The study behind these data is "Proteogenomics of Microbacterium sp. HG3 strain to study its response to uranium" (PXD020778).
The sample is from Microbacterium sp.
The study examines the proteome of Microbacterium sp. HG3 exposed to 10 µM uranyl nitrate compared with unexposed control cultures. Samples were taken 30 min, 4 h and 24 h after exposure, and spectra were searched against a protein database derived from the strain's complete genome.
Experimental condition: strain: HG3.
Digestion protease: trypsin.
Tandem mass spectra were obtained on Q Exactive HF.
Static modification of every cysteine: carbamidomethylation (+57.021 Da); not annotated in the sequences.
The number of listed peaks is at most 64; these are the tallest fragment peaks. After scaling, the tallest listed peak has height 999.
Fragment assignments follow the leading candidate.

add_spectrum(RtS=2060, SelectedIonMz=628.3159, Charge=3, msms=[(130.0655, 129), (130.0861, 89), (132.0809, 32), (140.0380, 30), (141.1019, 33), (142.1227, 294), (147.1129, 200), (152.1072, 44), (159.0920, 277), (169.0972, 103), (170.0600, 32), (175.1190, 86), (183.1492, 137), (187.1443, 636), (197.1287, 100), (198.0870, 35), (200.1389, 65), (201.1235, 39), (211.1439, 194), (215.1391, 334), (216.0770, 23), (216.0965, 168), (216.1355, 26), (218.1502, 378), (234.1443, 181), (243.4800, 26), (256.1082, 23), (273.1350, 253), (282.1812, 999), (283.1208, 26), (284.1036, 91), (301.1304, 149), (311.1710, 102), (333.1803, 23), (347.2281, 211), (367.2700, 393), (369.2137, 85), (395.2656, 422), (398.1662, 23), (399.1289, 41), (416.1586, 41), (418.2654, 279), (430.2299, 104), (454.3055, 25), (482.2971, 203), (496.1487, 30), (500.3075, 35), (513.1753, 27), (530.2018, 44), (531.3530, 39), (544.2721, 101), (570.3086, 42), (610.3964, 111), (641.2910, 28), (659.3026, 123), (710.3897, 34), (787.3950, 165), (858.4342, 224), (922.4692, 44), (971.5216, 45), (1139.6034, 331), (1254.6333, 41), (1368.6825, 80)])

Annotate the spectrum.
int PAI 282.1812 | a2 187.1443 | y2 218.1502 | b2 215.1391 | y11 1139.6034 | Imm-W 159.0920 | y8 858.4342 | y1 147.1129 | y7 787.3950 | y6 659.3026 | y4 430.2299 | b3-H2O 311.1710 | y5 544.2721 | b2-H2O 197.1287 | y1-NH3 130.0861 | y13 1368.6825 | y2-H2O 200.1389 | y9 971.5216 | int NWND 530.2018 | y11^2+ 570.3086 | int WND 416.1586 | y12 1254.6333 | y2-NH3 201.1235 | y6-H2O 641.2910 | y3 333.1803 | int NDPA 398.1662

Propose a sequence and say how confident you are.
ITNWNDPAIAKDNPDAK
Chance of being right: 0.99

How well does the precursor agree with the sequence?
Compared with the calculated m/z (628.3146), the error amounts to +2.0 ppm.

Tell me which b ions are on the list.
b2.